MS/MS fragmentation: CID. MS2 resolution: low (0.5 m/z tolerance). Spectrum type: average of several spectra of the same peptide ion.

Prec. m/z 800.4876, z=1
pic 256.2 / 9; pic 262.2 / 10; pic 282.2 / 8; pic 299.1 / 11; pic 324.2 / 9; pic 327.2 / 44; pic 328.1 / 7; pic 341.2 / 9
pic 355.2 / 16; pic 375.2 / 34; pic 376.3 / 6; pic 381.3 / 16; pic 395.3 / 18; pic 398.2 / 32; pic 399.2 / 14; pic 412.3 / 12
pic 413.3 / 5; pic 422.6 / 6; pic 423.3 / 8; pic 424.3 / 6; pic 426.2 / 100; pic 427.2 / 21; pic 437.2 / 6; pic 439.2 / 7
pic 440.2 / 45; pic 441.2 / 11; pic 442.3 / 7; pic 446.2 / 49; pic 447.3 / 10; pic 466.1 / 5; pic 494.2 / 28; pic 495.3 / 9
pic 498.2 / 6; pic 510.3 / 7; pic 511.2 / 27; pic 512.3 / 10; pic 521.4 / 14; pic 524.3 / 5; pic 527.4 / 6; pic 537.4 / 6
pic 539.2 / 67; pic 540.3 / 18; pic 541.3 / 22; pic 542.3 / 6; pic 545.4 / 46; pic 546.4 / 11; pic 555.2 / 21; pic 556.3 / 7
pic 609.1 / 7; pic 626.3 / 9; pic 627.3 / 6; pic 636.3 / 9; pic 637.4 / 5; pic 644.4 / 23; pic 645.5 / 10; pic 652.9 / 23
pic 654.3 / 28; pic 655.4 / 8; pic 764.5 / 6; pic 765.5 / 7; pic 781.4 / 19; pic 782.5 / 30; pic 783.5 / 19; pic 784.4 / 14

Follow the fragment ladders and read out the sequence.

The precursor's neutral mass is 799.480 Da, given m/z 800.4876 and charge 1+.

y ions, from the C-terminus, starting at water plus a proton (19.018):
y? 375.2: +356.2 = an unassigned stretch
y? 446.2: +71.0 = A
y? 545.4: +99.2 = V
y? 644.4: +99.0 = V
From the end of the y ladder to the whole peptide (MH+): 156.1 = possibly R, or G + V (order not shown)

b series, N-terminal residue first, counted from a proton (1.007):
b? 256.2: +255.2 = possibly R + V (order not shown)
b? 355.2: +99.0 = V
b? 426.2: +71.0 = A
b? 539.2: +113.0 = L/I
b? 654.3: +115.1 = D
Beyond the last b ion, up to the whole peptide (MH+, less water): 128.2 = K/Q

From these steps alone: <156.1>VVALD(K/Q). Leu and Ile weigh the same, so both are written L.

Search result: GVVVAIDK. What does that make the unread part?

156.1 Da is GV, whose residues add up to 156.090.
Calculated mass 799.480 Da; observed 799.480 Da.

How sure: confident, 99%
Peak labels: 375.2 y3, 446.2 y4, 545.4 y5, 644.4 y6, 256.2 b3, 355.2 b4, 426.2 b5, 539.2 b6, 654.3 b7, 521.4 b6-H2O, 636.3 b7-H2O, 327.2 a4, 398.2 a5, 626.3 y6-H2O or a7, 376.3 y3 iso1, 427.2 b5 iso1, 447.3 y4 iso1, 540.3 b6 iso1, 546.4 y5 iso1, 645.5 y6 iso1, 655.4 b7 iso1